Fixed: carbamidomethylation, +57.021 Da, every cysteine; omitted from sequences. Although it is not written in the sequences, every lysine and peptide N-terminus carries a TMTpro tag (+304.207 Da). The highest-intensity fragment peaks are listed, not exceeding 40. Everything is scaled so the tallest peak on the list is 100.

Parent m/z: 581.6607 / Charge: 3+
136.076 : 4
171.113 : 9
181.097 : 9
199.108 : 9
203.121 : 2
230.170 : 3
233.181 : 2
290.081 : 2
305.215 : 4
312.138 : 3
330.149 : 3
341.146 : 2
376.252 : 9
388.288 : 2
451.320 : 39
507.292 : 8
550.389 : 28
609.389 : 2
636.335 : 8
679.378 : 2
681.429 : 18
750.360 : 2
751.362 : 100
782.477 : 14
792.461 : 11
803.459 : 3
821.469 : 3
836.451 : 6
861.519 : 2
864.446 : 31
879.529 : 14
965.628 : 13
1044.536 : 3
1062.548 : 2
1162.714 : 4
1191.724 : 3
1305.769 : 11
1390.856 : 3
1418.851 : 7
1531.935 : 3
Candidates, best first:
* AMEDIPTMVK | 0.99
Formula: C64[13C]14H133N13[15N]4O22S2; Explained intensity: 80%; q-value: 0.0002; Protein match: Urea transporter 1 (Slc14a1, A0A8I5ZWN6); Residues: 56-65; Order not shown by the fragments: none
Peaks accounted for: 171.11 is internal PT-CO, 181.10 is internal PT-H2O, 199.11 is internal PT, 305.22 is cleaved tag, 312.14 is internal PTM-H2O, 330.15 is internal PTM, 376.25 is b1, 451.32 is y1, 507.29 is b2, 550.39 is y2, 636.34 is b3, 681.43 is y3, 751.36 is b4, 782.48 is y4, 836.45 is a5, 861.52 is y5-H2O, 864.45 is b5, 879.53 is y5, 1044.54 is b7-H2O, 1062.55 is b7

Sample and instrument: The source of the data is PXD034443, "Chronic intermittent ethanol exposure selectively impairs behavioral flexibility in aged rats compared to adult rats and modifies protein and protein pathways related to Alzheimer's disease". The sample analysed here came from Rattus norvegicus. Sample details: material: hippocampus; time: young adult (8 weeks old at start); tmt mix: ethanol gavage and water gavage rats; fraction: 2. The sample was digested using trypsin. The data come from Q Exactive HF.